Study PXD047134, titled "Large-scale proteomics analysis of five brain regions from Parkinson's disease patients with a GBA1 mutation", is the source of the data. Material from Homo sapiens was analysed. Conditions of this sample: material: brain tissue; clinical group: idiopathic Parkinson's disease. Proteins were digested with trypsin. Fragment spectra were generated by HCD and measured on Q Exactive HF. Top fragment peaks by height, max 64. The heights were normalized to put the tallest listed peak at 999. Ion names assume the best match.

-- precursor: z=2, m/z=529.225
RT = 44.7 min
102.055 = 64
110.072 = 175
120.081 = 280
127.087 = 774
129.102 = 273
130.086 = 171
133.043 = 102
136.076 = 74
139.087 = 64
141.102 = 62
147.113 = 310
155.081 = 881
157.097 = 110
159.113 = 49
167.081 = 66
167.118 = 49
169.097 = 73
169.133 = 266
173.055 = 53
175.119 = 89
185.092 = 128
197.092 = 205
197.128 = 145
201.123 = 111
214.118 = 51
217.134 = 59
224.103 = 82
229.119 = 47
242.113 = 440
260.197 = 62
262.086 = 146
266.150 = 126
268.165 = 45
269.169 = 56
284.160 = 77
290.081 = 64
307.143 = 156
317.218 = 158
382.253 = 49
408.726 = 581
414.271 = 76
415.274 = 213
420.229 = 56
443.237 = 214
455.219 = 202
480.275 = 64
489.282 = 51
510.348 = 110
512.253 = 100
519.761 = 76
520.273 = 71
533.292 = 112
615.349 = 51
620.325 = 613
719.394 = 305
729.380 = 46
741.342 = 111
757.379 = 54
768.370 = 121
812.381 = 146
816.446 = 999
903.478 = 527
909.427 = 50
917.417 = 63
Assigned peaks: 102.055: immonium E; 120.081: immonium F; 129.102: y(1)-H2O+; 130.086: y(1)-NH3+; 133.043: a(1)+; 147.113: y(1)+; 262.086: a(2)+; 290.081: b(2)+; 307.143: y(2)+; 420.229: y(3)+; 768.370: y(7)+
Sequences that fit:
#1 C[+57.0215]ESGGFIC[+57.0215]K - 90%
Modifications: carbamidomethylation on C1 and carbamidomethylation on C8 | Chemical formula: C43H68N12O15S2 | Explained intensity: 16% | Source protein: Inositol 1,4,5-trisphosphate-gated calcium channel ITPR1 (ITPR1, Q14643) | Protein positions: 1656-1664 | Observed mass: 1056.435 Da | Order taken from the database: C1-E2, S3-F6
Probably mixed in: GPSPVSSEGIK, 2+, precursor 529.28. Ions: 155.081: b(2)+; 242.113: b(3)+; 260.197: y(2)+; 317.218: y(3)+; 533.292: y(5)+; 620.325: y(6)+; 719.394: y(7)+; 741.342: b(8)+; 816.446: y(8)+; 903.478: y(9)+